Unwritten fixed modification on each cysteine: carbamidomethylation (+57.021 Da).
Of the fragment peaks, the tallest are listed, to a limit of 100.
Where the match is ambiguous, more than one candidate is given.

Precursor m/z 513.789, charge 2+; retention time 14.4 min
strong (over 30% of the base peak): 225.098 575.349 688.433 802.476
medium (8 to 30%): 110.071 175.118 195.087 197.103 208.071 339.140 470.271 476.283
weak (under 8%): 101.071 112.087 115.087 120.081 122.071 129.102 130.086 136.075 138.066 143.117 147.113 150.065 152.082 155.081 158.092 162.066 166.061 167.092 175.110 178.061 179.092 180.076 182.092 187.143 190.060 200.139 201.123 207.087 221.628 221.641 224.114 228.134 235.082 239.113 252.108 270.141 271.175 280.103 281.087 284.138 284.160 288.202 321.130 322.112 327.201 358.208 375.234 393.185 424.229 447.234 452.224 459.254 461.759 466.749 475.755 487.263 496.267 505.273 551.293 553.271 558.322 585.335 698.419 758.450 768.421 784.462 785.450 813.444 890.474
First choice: SHNIVTSLR
How sure: very high
PTMs: none
Monoisotopic mass: 1025.5618 Da
Intensity explained: 77%
Assignments: 175.12 (y1), 288.20 (y2), 375.23 (y3), 476.28 (y4), 575.35 (y5), 688.43 (y6), 802.48 (y7), 470.27 (y8^2), 225.10 (b2), 339.14 (b3), 452.22 (b4), 551.29 (b5), 158.09 (y1-NH3), 271.18 (y2-NH3), 358.21 (y3-NH3), 459.25 (y4-NH3), 558.32 (y5-NH3), 784.46 (y7-H2O), 785.45 (y7-NH3), 461.76 (y8-NH3^2), 207.09 (b2-H2O), 321.13 (b3-H2O), 322.11 (b3-NH3), 197.10 (a2), 424.23 (a4), 505.27 (parent-NH3^2), 200.14 (internal NI-CO), 201.12 (internal VT), 224.11 (internal HN-CO), 228.13 (internal NI), 252.11 (internal HN), 327.20 (internal NIV), 110.07 (immonium H), 112.09 (immonium R-NH3)

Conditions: Recorded for this sample: organism: Homo sapiens; material: ancient dental calculus; protein fraction: insoluble (GuHCl). Digestion enzyme: trypsin.